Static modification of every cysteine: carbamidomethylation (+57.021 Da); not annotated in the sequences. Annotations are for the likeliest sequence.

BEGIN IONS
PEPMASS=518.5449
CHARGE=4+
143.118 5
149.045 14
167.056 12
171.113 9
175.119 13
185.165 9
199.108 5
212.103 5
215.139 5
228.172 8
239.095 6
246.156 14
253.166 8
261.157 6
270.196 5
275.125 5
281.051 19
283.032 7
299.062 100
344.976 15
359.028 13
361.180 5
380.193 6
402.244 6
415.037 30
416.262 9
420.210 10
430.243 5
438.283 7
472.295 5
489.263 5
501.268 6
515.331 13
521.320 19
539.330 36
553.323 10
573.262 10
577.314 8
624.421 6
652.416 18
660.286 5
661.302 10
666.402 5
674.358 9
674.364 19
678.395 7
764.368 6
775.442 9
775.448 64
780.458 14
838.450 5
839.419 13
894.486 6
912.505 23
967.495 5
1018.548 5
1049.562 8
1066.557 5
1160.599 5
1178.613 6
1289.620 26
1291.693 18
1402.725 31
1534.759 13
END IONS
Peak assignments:
175.119  y1 +R
402.244  y3 +VQ
515.331  y4 +L
678.395  y5 +Y
775.448  y6 +P
912.505  y7 +H
1049.562  y8 +H
1178.613  y9 +E
1291.693  y10 +I
270.196  b2 +IR
438.283  b4 +PA
539.330  b5 +T
652.416  b6 +L
1160.599  y9-H2O
1402.725  y11-NH3
253.166  b2-NH3
521.320  b5-H2O
624.421  a6
380.193  IEH internal
Candidate: IRPATLQIEHHPYLVQR [0.99]
Elemental formula: C94H151N29O24 | Calculated monoisotopic mass: 2070.1487 Da | Backbone bonds with an ion: 13 of 16 | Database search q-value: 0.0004 | Organism: Verticillium dahliae | Measured neutral mass: 2070.150 Da | Order taken from the database: I1-R2, P3-A4, V15-Q16

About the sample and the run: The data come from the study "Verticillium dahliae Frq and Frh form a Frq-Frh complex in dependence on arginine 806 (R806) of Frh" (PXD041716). In terms of species, the sample is from Verticillium dahliae JR2. Conditions of this sample: strain: JR2; material: mycelium; medium: simulated xylem medium; time: 2 days; extract: GFP pull-down eluate. Digest: trypsin. Tandem mass spectra were obtained on Q Exactive HF. The peak lists were processed by MaxQuant, which moves fragments of known charge to their 1+ m/z.